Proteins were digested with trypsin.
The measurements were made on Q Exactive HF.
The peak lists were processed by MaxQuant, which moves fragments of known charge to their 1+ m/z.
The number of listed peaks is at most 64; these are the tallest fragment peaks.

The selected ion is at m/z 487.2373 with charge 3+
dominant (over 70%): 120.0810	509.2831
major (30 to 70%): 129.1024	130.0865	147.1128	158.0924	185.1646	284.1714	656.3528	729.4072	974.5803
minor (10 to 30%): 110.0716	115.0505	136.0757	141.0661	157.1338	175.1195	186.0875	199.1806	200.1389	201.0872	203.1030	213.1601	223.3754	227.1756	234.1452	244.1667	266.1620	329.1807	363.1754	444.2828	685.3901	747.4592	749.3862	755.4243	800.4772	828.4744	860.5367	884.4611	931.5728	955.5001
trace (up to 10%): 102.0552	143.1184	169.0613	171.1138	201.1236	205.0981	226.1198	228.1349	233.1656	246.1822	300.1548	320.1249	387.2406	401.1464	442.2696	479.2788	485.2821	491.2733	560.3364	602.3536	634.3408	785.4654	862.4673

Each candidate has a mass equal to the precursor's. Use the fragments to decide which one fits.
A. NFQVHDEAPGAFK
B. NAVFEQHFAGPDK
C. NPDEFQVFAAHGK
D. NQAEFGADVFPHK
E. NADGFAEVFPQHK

Select E (NADGFAEVFPQHK).

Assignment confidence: secure
Marked peaks: imm(E) (102.0552) | imm(H) (110.0716) | imm(F) (120.0810) | y1-H2O (129.1024) | y1-NH3 (130.0865) | y1 (147.1128) | a2 (158.0924) | b2-NH3 (169.0613) | b2 (186.0875) | y2-H2O (266.1620) | y2 (284.1714) | int. AEV (300.1548) | int. DGF (320.1249) | int. PQH (363.1754) | y4-H2O (491.2733) | y4 (509.2831) | y5 (656.3528) | y6 (755.4243) | y7 (884.4611) | y8 (955.5001)